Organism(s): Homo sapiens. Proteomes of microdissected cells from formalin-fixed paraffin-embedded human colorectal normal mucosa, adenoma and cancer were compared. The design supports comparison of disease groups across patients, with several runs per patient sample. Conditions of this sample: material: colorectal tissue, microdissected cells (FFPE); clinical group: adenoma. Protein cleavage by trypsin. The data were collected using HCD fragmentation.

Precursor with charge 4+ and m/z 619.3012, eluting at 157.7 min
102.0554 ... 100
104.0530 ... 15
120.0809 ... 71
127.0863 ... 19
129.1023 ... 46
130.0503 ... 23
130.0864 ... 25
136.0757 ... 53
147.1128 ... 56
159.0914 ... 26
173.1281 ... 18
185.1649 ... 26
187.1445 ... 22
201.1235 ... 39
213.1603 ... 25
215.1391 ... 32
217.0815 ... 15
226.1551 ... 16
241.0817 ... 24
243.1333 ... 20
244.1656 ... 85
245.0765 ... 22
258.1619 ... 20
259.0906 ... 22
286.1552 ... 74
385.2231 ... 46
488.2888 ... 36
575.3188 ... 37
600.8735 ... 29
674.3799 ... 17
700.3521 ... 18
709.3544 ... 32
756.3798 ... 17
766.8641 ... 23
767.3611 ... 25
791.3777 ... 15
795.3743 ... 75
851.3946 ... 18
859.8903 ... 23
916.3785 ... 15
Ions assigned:
* 102.06 = E immonium
* 120.08 = F immonium
* 129.10 = y_1-H2O
* 130.09 = y_1-NH3
* 147.11 = y_1
* 159.09 = W immonium
* 185.16 = int. VL-CO
* 213.16 = int. VL
* 215.14 = int. LE-CO
* 217.08 = int. DE-CO
* 226.16 = y_2-H2O
* 241.08 = int. EE-H2O
* 243.13 = int. LE
* 244.17 = y_2
* 245.08 = int. DE
* 258.16 = a_2
* 259.09 = int. EE
* 286.16 = b_2
* 385.22 = b_3
* 488.29 = y_4
* 575.32 = y_5
* 700.35 = y_12-H2O 2+
* 709.35 = y_12 2+
* 766.86 = y_13 2+
* 767.36 = y_13 2+ M+1
* 795.37 = y_14 2+
* 859.89 = y_15 2+
Interpretation: VWVLEEEGDEEREAEVSPFPK
P(correct): 0.99
Next best: none
PTMs: none
Molecular formula: C110H164N26O39
Bond coverage: 10 of 20
Protein's organism: Homo sapiens
Precursor neutral mass: 2473.176 Da
Order not shown by the fragments: V1-W2, L4-E6, E10-V16, P18-F19